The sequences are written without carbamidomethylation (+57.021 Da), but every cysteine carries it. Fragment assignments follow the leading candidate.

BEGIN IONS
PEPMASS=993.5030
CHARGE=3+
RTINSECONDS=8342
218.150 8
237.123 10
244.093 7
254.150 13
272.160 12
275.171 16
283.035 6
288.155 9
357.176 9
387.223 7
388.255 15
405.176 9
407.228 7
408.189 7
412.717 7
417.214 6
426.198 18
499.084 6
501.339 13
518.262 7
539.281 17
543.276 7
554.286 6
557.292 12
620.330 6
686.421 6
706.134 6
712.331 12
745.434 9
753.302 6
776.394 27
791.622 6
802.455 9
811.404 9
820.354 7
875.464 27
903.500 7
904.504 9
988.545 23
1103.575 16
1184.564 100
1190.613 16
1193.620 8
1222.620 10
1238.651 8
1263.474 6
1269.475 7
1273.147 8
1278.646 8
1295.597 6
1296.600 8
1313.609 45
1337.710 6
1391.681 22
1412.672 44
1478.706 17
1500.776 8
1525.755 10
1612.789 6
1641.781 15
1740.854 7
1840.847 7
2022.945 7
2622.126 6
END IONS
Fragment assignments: y2 +AK at 218.150, y3 +G at 275.171, y4 +L at 388.255, y5 +L at 501.339, y7 +CD at 776.394, y8 +V at 875.464, y9 +I at 988.545, y10 +D at 1103.575, y11 +S at 1190.613, y14 +GGS at 1391.681, y15 +S at 1478.706, y16 +Y at 1641.781, y17 +V at 1740.854, b3 +IGT at 272.160, b12 at 1238.651, b13 +V at 1337.710, b14 +Y at 1500.776, b3-18 at 254.150, b4-18 at 417.214, b5-18 at 518.262, b11-18^2 at 554.286
Suggested sequence: IGTYTGPLQHGIVYSGGSSDIVCDLLGAK
Estimated confidence: very strong
Also possible: n/a
Mods: only the fixed ones
Formula: C131H208N34O43S
Precursor mass error: +0.6 ppm
Cleavages seen: 14 of 28
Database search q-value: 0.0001
Probable co-eluting peptide: SISSSLVEPEFVMTDFAK [z=2] - b3 at 288.155, y6 at 712.331, y7 at 811.404, y10 at 1184.564, y11 at 1313.609, y12 at 1412.672, y13 at 1525.755, y14 at 1612.789

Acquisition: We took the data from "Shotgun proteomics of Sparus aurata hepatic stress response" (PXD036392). Source organism: Sparus aurata. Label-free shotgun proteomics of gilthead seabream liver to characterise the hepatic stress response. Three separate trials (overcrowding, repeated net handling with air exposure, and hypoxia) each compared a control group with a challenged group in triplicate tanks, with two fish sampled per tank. Experimental condition: material: liver; trial: net handling; time: 45 days. Enzyme: trypsin. Data acquired on Q Exactive.